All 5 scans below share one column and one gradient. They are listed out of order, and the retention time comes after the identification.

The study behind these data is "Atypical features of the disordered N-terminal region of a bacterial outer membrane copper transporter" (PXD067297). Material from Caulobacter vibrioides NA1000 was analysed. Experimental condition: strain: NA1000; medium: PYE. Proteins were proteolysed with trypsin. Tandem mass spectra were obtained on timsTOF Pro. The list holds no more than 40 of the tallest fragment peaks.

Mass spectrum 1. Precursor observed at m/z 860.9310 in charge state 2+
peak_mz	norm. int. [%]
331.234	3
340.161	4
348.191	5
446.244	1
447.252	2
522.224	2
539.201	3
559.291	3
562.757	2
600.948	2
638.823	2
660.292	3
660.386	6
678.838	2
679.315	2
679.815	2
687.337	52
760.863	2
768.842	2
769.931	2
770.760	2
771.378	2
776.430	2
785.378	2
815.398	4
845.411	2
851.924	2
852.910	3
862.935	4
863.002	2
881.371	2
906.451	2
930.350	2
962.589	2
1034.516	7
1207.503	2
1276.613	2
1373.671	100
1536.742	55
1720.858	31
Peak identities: y3 = 331.23, PNQ internal = 340.16, b3 = 348.19, b5 = 559.29, y11++ = 638.82, y6 = 660.39, y12-NH3++ = 678.84, b6 = 687.34, b7 = 815.40, precursor-H2O++ = 851.92, y8 = 906.45, y9 = 1034.52, y11 = 1276.61, y12 = 1373.67, y13 = 1536.74, precursor = 1720.86
Possible identities: {"AIYPNQQMDSELIAK": "99%"}
RT (min): 32.6

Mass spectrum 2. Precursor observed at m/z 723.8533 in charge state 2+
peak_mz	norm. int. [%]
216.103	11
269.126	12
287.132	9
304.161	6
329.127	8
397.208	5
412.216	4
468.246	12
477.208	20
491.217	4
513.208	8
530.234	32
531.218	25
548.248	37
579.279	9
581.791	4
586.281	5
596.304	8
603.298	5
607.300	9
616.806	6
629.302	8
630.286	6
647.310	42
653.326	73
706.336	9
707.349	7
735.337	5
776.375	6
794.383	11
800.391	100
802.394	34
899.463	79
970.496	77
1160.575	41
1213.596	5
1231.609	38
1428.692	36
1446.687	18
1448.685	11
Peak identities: b3-H2O = 269.13, b3 = 287.13, y3 = 397.21, y4 = 468.25, b4 = 477.21, b5-H2O = 530.23, b5-NH3 = 531.22, b5 = 548.25, y5-NH3 = 579.28, y5 = 596.30, y11-H2O++ = 607.30, b6-H2O = 629.30, b6-NH3 = 630.29, b6 = 647.31, y6 = 653.33, b7-H2O = 776.38, b7 = 794.38, y7 = 800.39, y8 = 899.46, y9 = 970.50, y10 = 1160.58, y11-H2O = 1213.60, y11 = 1231.61
Possible identities: {"NTAW[Trp->Kynurenin]AVFGQASYK": "90%"}
RT (min): 34.7

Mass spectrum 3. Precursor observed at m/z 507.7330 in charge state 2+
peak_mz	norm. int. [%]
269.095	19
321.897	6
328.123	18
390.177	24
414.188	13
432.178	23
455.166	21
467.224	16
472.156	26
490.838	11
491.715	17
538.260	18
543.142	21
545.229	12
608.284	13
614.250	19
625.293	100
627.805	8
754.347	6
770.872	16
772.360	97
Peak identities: b3 = 390.18, y3 = 467.22, y4 = 538.26, y5 = 625.29, y6-H2O = 754.35, y6 = 772.36
Possible identities: {"NQFSAEYR": "99%"}
RT (min): 29.6

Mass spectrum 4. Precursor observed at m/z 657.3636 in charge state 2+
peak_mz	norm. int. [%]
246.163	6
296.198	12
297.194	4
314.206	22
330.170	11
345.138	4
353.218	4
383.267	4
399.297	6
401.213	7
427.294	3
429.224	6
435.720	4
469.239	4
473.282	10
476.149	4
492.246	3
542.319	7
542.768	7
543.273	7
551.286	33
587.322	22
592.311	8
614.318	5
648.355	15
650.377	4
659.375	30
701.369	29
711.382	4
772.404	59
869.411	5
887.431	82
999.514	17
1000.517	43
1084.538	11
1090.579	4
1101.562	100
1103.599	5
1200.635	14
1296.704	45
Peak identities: b3-H2O = 296.20, b3 = 314.21, a4 = 399.30, b4 = 427.29, y4 = 473.28, y9-NH3++ = 492.25, b5 = 542.32, y10-NH3++ = 542.77, y10-NH3++ isotope = 543.27, y10++ = 551.29, y5 = 587.32, y11-NH3++ = 592.31, precursor-H2O++ = 648.36, y6 = 701.37, y7 = 772.40, y8-H2O = 869.41, y8 = 887.43, y9 = 1000.52, y10-NH3 = 1084.54, y10 = 1101.56, y11 = 1200.64
Possible identities: {"IVTLDANNNIAR": "99%"}
RT (min): 25.3

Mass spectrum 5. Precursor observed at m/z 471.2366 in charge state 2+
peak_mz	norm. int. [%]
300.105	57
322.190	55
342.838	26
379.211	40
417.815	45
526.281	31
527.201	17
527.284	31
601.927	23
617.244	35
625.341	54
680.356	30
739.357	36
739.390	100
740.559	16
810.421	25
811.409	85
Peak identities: b3-NH3 = 300.11, y2 = 322.19, y3 = 379.21, y4 = 526.28, y5 = 625.34, y6 = 739.39, y7 = 810.42
Possible identities: {"MANVFGFR": "99%"}
RT (min): 35.4